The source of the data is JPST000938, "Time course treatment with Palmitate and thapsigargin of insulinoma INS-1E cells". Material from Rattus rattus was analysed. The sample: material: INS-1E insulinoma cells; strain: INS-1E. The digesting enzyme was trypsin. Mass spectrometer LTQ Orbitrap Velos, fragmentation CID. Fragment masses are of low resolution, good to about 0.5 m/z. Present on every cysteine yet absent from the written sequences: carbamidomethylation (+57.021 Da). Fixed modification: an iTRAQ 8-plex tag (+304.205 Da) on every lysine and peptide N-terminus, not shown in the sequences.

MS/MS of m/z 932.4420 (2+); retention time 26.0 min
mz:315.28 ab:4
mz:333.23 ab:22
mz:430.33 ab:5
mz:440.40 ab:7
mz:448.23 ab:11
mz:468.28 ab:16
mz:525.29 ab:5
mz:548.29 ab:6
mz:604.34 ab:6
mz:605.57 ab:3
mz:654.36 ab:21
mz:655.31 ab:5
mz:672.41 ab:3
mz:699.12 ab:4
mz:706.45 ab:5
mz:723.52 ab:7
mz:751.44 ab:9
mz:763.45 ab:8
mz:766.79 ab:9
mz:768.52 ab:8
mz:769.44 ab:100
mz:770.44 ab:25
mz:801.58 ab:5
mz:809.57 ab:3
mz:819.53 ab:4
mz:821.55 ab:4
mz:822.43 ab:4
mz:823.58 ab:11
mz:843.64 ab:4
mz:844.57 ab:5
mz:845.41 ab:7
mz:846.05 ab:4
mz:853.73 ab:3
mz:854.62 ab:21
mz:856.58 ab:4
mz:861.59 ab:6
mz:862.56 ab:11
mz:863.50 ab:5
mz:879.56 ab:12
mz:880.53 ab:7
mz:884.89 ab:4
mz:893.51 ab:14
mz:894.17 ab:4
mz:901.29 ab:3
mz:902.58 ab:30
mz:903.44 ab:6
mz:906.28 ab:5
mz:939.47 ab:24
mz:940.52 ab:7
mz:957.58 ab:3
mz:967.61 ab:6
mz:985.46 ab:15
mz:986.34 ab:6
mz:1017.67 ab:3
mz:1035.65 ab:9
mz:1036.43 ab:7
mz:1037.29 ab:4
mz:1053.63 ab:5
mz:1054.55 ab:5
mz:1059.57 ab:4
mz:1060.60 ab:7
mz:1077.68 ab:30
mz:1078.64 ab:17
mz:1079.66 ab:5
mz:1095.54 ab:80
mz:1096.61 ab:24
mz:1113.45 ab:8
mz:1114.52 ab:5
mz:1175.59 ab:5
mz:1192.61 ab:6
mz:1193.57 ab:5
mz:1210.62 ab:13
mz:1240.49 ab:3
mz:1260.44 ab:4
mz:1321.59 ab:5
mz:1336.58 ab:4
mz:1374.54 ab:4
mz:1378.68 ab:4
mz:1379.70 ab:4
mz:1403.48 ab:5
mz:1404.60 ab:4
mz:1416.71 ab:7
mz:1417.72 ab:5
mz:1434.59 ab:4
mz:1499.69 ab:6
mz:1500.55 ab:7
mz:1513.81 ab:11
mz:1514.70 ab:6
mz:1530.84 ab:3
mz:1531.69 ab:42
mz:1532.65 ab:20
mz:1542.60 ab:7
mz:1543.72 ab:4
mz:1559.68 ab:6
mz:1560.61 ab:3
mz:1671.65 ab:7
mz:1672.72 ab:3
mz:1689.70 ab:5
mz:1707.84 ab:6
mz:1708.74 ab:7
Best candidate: YGEDSEQFRDASR, probability 99%
Formula: C71[13C]7H118N23[15N]O29 | Monoisotopic mass: 1862.8702 Da | Mass error: -0.4 ppm | Matched intensity: 52% | Bonds covered: 10 of 12 | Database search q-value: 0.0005 | Protein: Renin receptor (Atp6ap2, Q6AXS4) | Measured neutral mass: 1862.869 Da
Labelled peaks: y3-H2O at 315.28, y3 at 333.23, y4 at 448.23, b1 at 468.28, b2 at 525.29, y9 2+ at 548.29, y5 at 604.34, b3 at 654.36, b3 isotope at 655.31, y6 at 751.44, b4 at 769.44, b4 isotope at 770.44, y7 at 879.56, y7 isotope at 880.53, b6 at 985.46, b6 isotope at 986.34, y9 at 1095.54, y9 isotope at 1096.61, b7 at 1113.45, b7 isotope at 1114.52, y10-H2O at 1192.61, y10 at 1210.62, y11-H2O at 1321.59, y12-H2O at 1378.68, y12-NH3 at 1379.70, b9 at 1416.71, b9 isotope at 1417.72, b10-H2O at 1513.81, b10 at 1531.69, b10 isotope at 1532.65, b12 at 1689.70